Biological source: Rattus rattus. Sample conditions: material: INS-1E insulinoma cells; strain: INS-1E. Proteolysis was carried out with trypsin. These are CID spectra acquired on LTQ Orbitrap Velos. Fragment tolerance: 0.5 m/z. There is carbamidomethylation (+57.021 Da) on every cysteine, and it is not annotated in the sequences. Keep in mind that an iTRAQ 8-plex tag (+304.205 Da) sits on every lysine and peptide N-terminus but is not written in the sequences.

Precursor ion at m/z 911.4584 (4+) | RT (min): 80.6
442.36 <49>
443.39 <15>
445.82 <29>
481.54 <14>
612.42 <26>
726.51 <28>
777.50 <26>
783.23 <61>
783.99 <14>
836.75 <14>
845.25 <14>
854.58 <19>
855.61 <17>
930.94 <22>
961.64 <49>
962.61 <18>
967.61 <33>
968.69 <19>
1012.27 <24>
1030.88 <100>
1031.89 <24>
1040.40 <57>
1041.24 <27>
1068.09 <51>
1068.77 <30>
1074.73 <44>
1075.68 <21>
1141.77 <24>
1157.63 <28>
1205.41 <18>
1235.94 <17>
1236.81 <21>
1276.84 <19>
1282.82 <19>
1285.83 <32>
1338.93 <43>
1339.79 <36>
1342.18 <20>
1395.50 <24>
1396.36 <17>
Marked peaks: y4 = 442.36, y4 M+1 = 443.39, b6 2+ = 445.82, b7 2+ = 481.54, y6 = 612.42, y7 = 726.51, b5 = 777.50, y8 = 854.58, b7 = 961.64, b7 M+1 = 962.61, y9 = 967.61, y9 M+1 = 968.69, y19 2+ = 1040.40, b8 = 1074.73, b8 M+1 = 1075.68, y21 2+ = 1205.41, b21 2+ = 1338.93, b22 2+ = 1395.50
Proposed sequence: ETGANLAICQW[+15.9949]GFDDEANHLLLQNGLPAVR (less likely)